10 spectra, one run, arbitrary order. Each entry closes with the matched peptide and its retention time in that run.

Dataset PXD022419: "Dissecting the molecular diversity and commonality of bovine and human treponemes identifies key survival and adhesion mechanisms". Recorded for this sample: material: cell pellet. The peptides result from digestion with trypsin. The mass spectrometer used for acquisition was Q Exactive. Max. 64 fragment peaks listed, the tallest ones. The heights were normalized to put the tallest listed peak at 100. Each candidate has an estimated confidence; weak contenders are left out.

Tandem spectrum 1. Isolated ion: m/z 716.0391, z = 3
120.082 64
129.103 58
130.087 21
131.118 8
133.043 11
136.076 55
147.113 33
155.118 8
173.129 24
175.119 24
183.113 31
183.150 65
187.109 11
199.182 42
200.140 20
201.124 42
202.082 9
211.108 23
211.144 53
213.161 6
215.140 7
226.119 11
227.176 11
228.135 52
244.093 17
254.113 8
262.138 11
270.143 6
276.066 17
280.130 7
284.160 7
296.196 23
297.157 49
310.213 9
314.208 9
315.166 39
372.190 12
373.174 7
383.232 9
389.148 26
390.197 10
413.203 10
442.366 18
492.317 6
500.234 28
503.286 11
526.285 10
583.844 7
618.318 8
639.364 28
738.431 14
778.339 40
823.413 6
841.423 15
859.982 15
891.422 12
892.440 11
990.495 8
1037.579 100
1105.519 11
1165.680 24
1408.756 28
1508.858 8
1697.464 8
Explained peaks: y_1 (147.113), y_2 (262.138), y_3 (390.197), y_4 (503.286), y_5 (618.318), y_6 (778.339), y_7 (891.422), y_8 (990.495), y_9 (1105.519), b_2 (227.176), b_3 (314.208), y_1-H2O (129.103), y_1-NH3 (130.087), y_3-H2O (372.190), y_3-NH3 (373.174), b_3-H2O (296.196), b_6-H2O (639.364), a_2 (199.182), internal-LC[Carbamidomethyl]D (389.148), internal-PSSID (500.234), immonium C(cam) (133.043)
Best candidate: LLSITEPSSIDVLC[Carbamidomethyl]DIQDK, 99%
Looks chimeric with: LNSLPIVNEKGELVAFVFR (3+), giving y_1 (175.119), b_2 (228.135), b_3 (315.166), y_6 (738.431), y_9 (1037.579), y_10 (1165.680), y_12 (1408.756)
tR = 70.0 min

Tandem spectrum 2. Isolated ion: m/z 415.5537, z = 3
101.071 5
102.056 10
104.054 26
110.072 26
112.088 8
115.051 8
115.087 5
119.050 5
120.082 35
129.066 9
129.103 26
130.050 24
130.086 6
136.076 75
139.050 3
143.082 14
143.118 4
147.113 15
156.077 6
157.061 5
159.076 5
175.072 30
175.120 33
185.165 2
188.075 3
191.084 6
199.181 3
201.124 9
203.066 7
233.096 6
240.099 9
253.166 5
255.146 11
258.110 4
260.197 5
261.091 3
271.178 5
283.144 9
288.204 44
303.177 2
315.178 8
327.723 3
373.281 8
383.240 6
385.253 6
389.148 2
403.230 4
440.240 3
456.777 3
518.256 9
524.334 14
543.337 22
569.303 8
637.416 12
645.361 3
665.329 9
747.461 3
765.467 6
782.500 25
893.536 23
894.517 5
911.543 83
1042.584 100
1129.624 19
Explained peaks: y_1 (175.120), y_3 (385.253), y_4++ (271.178), y_5++ (327.723), y_6 (782.500), y_7 (911.543), y_8 (1042.584), y_9 (1129.624), b_2 (203.066), y_2-NH3 (255.146), y_4-NH3 (524.334), y_5-NH3 (637.416), y_6-NH3 (765.467), y_6-NH3++ (383.240), y_7-H2O (893.536), y_7-NH3 (894.517), a_2 (175.072), internal-ME-CO (233.096), internal-EQ-H2O (240.099), internal-EQ (258.110), internal-ME (261.091), internal-MEQ (389.148), immonium Q (101.071), immonium E (102.056), immonium M (104.054), immonium R-NH3 (112.088)
Best candidate: DSMEQIRIPR, 99%
tR = 39.8 min

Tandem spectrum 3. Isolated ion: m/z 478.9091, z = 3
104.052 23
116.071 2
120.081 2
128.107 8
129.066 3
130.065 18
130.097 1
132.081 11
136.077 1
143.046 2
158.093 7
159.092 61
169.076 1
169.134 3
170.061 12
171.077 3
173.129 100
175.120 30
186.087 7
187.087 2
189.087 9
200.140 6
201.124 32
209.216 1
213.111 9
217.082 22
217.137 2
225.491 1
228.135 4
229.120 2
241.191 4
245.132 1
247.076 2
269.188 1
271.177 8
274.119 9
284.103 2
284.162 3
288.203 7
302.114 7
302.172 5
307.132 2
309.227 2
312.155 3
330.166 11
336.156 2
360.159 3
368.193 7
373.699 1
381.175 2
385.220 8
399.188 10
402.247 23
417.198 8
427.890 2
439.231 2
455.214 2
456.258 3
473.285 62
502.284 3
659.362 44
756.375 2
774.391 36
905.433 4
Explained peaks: y_1 (175.120), y_2 (288.203), y_3 (402.247), y_4 (473.285), y_5 (659.362), y_6 (774.391), y_7 (905.433), b_2 (201.124), b_3 (302.172), b_4 (417.198), y_1-NH3 (158.093), y_2-NH3 (271.177), y_3-NH3 (385.220), y_4-NH3 (456.258), y_6-H2O (756.375), b_3-H2O (284.162), b_4-H2O (399.188), a_2 (173.129), internal-AN (186.087), internal-TD-CO (189.087), internal-NL-CO (200.140), internal-TD (217.082), internal-LM-CO (217.137), internal-NL (228.135), internal-DL (229.120), internal-LM (245.132), internal-MD (247.076), internal-DW-CO (274.119), internal-DW (302.114), internal-ITD-H2O (312.155), internal-ITD (330.166), internal-DLM (360.159), immonium M (104.052), immonium W (159.092)
Best candidate: SITDLMDWANLR, 99%
tR = 76.0 min

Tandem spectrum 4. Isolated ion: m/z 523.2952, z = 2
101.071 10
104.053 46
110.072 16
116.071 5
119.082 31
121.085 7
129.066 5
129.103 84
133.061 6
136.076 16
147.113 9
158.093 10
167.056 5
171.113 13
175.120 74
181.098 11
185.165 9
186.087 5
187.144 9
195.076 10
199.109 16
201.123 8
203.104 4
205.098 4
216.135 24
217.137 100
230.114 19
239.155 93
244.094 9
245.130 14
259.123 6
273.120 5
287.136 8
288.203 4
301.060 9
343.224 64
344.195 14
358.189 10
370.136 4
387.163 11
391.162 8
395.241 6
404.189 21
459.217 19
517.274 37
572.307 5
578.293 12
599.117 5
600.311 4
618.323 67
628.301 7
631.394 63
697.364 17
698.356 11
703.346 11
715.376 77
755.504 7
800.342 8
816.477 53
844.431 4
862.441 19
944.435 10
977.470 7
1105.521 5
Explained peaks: y_1 (175.120), y_2 (288.203), y_5 (631.394), y_7 (816.477), b_2 (230.114), b_3 (287.136), y_1-NH3 (158.093), immonium Q (101.071)
Best candidate: TQGQPFVLR, 98%
Looks chimeric with: MISKQDFPTINDR (3+), giving y_3 (404.189), y_4 (517.274), y_5 (618.323), b_6 (703.346), y_6 (715.376), y_7 (862.441), y_8 (977.470)
tR = 39.8 min

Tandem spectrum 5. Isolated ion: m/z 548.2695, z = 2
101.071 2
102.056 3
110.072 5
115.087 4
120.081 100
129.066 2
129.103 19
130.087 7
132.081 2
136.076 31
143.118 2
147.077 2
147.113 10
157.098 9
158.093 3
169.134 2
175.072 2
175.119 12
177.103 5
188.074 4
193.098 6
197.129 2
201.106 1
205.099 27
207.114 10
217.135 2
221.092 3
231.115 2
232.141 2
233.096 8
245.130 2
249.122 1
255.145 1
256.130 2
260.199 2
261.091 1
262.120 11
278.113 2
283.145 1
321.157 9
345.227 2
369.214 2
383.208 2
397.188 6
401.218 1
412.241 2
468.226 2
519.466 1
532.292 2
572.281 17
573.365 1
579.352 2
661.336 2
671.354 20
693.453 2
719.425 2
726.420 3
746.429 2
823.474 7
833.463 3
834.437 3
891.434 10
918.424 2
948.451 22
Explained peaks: y_1 (175.119), y_4 (572.281), y_5 (671.354), y_7 (891.434), y_8 (948.451), b_2 (205.099), b_3 (262.120), y_1-NH3 (158.093), y_2-NH3 (321.157), y_3-NH3 (468.226), a_2 (177.103), internal-GY-CO (193.098), internal-GY (221.092), internal-GGY (278.113), immonium F (120.081), immonium Y (136.076)
Best candidate: FGGYVSFYR, 99%
tR = 51.3 min

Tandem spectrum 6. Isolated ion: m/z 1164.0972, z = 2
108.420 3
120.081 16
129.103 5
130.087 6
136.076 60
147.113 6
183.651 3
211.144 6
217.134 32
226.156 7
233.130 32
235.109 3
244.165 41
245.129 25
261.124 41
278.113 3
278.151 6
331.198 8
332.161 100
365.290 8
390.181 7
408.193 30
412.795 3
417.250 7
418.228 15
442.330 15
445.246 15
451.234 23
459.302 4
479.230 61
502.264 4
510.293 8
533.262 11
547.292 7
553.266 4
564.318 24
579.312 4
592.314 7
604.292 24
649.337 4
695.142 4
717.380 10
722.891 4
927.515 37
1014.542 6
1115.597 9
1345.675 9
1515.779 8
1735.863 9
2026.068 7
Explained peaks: y_1 (147.113), y_2 (244.165), y_3 (331.198), y_4 (418.228), y_5 (533.262), y_6 (604.292), y_7 (717.380), y_9 (927.515), y_10 (1014.542), y_11 (1115.597), y_13 (1345.675), y_15 (1515.779), y_17 (1735.863), b_2 (245.129), b_3 (408.193), b_4 (479.230), b_5 (592.314), b_6 (649.337), y_1-H2O (129.103), y_1-NH3 (130.087), y_2-H2O (226.156), b_3-H2O (390.181), a_2 (217.134), a_4 (451.234), a_5 (564.318), internal-PL (211.144), internal-PY-CO (233.130), internal-YA (235.109), internal-PY (261.124), internal-GYG (278.113), internal-PYA (332.161), internal-PYAI (445.246), internal-PYAIG (502.264), internal-PLIAD (510.293), immonium F (120.081), immonium Y (136.076)
Best candidate: FPYAIGYGLTETSPLIADSSPK, 99%
tR = 70.1 min

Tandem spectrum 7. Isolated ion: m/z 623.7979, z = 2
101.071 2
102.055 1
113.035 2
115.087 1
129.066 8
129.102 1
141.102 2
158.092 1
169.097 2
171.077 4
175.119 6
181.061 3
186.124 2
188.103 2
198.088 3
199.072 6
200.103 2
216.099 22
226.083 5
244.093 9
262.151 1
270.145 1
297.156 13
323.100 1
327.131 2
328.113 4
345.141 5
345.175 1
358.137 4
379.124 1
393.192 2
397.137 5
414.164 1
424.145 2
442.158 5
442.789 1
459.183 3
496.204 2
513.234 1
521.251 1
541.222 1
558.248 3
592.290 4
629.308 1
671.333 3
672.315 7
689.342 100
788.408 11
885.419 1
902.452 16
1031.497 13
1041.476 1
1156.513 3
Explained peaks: y_1 (175.119), y_2 (262.151), y_3 (393.192), y_4 (521.251), y_5 (592.290), y_6 (689.342), y_6++ (345.175), y_7 (788.408), y_8 (902.452), y_9 (1031.497), b_2 (216.099), b_3 (345.141), b_4 (459.183), b_5 (558.248), y_1-NH3 (158.092), y_6-H2O (671.333), y_6-NH3 (672.315), y_8-NH3 (885.419), b_2-H2O (198.088), b_2-NH3 (199.072), b_3-H2O (327.131), b_3-NH3 (328.113), b_4-NH3 (442.158), b_5-NH3 (541.222), a_2 (188.103), internal-PA-CO (141.102), internal-PA (169.097), internal-AQ (200.103), internal-NE-H2O (226.083), internal-NE (244.093), internal-PAQ (297.156), internal-NEN (358.137), immonium Q (101.071), immonium E (102.055)
Best candidate: TNENVPAQMSR, 99%
tR = 25.5 min

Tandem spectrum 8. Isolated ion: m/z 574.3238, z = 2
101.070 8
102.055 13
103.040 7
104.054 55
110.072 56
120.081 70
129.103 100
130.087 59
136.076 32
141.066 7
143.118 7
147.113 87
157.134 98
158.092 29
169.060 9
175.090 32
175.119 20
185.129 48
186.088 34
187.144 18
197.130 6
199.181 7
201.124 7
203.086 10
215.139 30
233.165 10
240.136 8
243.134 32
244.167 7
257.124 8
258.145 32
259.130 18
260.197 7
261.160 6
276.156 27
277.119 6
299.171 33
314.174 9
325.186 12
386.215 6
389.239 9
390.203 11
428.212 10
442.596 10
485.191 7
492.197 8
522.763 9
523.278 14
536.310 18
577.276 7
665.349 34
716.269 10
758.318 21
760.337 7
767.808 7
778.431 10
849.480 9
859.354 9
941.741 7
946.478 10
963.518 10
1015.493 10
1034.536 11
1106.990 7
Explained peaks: y_1 (147.113), y_2 (276.156), y_3 (389.239), y_4 (536.310), y_5 (665.349), y_6 (778.431), y_7 (849.480), y_8 (963.518), b_2 (185.129), b_3 (299.171), y_1-H2O (129.103), y_1-NH3 (130.087), y_2-H2O (258.145), y_2-NH3 (259.130), y_8-NH3 (946.478), a_2 (157.134), internal-AN-CO (158.092), internal-AN (186.088), internal-LE-CO (215.139), internal-FI-CO (233.165), internal-LE (243.134), internal-ANA (257.124), internal-FI (261.160), internal-EF (277.119), internal-ALE (314.174), internal-LEF (390.203), internal-NALE (428.212), immonium E (102.055), immonium F (120.081)
Best candidate: LANALEFIEK, 99%
tR = 56.4 min

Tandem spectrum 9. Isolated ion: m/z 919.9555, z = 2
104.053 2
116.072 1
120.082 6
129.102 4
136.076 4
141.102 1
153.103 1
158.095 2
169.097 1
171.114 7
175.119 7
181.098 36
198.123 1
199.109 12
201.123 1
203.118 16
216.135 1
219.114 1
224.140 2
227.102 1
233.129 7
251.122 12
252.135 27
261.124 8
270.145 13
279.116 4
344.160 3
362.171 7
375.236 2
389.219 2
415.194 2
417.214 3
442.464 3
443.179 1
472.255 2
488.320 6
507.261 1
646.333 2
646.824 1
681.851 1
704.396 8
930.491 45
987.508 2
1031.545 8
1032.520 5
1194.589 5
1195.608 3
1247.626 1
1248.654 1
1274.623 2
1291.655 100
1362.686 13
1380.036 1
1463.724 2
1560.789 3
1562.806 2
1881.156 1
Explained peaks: y_1 (175.119), y_3 (375.236), y_4 (488.320), y_6 (704.396), y_8 (930.491), y_9 (1031.545), y_10 (1194.589), y_11 (1291.655), y_11++ (646.333), y_12 (1362.686), y_12++ (681.851), y_13 (1463.724), y_14 (1560.789), b_2 (279.116), y_1-NH3 (158.095), y_9-H2O++ (507.261), y_11-NH3 (1274.623), a_2 (251.122), internal-AP-CO (141.102), internal-AP (169.097), internal-PT-CO (171.114), internal-PT-H2O (181.098), internal-PT (199.109), internal-IS (201.123), internal-PE (227.102), internal-PY-CO (233.129), internal-PTA-H2O (252.135), internal-PY (261.124), internal-PTA (270.145), internal-PYT-H2O (344.160), internal-PYT (362.171), internal-PESE (443.179), immonium M (104.053), immonium F (120.082), immonium Y (136.076)
Best candidate: FMPTAPYTPESEISLR, 99%
tR = 57.6 min

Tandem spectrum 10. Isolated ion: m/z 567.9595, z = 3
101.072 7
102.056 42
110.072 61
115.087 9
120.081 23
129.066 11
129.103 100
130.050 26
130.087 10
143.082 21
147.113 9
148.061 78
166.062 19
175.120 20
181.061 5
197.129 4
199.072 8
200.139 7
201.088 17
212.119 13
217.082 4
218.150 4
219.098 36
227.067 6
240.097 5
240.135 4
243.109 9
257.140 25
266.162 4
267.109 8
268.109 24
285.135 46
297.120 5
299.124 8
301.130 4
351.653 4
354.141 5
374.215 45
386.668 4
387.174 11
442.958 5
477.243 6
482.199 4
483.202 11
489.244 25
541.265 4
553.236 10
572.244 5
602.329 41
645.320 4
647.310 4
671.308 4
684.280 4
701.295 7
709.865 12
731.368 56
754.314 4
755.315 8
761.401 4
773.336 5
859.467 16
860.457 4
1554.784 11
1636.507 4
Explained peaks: y_1 (175.120), y_3 (374.215), y_4 (489.244), y_5 (602.329), y_6 (731.368), y_7 (859.467), y_11++ (645.320), y_13 (1554.784), b_2 (285.135), b_5 (671.308), b_8-H2O++ (477.243), a_2 (257.140), immonium Q (101.072), immonium E (102.056), immonium H (110.072), immonium F (120.081)
Best candidate: FHKEETAKELDAQR, 99%
tR = 21.9 min